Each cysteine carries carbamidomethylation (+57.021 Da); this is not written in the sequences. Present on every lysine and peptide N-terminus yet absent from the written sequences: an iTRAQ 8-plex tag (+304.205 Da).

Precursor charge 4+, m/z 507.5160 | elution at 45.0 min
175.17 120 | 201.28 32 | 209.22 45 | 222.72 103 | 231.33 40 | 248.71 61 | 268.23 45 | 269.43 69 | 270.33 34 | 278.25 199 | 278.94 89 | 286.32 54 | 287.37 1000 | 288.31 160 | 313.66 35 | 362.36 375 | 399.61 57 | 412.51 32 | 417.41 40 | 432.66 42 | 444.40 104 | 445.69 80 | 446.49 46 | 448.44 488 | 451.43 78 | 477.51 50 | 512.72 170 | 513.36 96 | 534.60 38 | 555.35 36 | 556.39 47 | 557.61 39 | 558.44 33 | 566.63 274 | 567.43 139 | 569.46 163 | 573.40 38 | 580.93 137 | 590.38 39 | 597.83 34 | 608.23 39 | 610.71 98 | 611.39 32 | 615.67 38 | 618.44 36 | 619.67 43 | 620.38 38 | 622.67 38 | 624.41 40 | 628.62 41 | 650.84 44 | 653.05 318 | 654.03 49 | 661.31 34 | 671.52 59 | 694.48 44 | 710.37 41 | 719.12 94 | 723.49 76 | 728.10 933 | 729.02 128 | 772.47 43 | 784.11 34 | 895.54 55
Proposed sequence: RFDGDELTTDERIR
Confidence: firm
Modifications: only the fixed ones | Chemical formula: C78[13C]7H139N26[15N]O30 | Precursor mass error: -1.8 ppm | Matched intensity: 63% | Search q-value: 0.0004 | Protein: Zinc finger ZZ-type and EF-hand domain containing 1 (Zzef1, D3ZG78)
Fragment matches:
mz,ion
175.17,y(1)
222.72,y(3)++
287.37,y(4)++
362.36,b(3)++
444.40,y(3)
448.44,b(5)++
512.72,b(6)++
566.63,y(9)++
569.46,b(7)++
573.40,y(4)
580.93,b(12)+++
624.41,y(10)++
653.05,y(11)++
710.37,y(12)++
719.12,b(10)-H2O++
723.49,b(3)
728.10,b(10)++
895.54,b(5)

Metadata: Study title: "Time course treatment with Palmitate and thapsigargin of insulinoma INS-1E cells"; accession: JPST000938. The sample was sourced from Rattus rattus. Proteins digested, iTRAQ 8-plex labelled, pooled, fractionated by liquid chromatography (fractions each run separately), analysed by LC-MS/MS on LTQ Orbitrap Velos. Recorded for this sample: material: INS-1E insulinoma cells; strain: INS-1E. Proteolysis: trypsin. How were the spectra acquired? On LTQ Orbitrap Velos, using CID. Fragment tolerance: 0.5 m/z.